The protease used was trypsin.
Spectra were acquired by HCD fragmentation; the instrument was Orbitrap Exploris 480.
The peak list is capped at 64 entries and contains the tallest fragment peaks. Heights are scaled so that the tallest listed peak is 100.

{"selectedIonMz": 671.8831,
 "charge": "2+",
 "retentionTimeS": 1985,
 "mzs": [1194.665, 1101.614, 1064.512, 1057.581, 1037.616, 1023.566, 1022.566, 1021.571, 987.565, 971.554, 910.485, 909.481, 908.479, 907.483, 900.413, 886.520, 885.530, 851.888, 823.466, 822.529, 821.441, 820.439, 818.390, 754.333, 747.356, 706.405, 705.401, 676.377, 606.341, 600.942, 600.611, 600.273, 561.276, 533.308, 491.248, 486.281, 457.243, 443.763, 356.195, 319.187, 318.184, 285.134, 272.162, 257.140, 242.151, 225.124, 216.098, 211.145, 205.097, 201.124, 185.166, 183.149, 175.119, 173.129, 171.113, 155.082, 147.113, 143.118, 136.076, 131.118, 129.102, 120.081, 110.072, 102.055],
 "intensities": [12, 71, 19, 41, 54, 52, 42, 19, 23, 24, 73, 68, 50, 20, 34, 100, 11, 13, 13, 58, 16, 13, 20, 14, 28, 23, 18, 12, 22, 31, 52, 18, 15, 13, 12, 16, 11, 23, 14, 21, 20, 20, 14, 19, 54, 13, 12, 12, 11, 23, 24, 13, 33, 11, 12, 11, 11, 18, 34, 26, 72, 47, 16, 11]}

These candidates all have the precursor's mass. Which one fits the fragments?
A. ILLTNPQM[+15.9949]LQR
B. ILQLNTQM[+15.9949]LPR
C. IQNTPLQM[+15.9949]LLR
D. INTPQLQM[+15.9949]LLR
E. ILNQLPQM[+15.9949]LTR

Select C (IQNTPLQM[+15.9949]LLR). b and y ions matched in the spectrum: 1 for A, 1 for B, 9 for C, 2 for D and 1 for E.

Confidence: 0.99
Fragment ions: 175.119 = y(1), 676.377 = y(5), 886.520 = y(7), 443.763 = y(7)²⁺, 987.565 = y(8), 1101.614 = y(9), 242.151 = b(2), 356.195 = b(3), 457.243 = b(4), 1037.616 = y(9)-CH4SO, 606.341 = y(10)-H2O²⁺, 225.124 = b(2)-NH3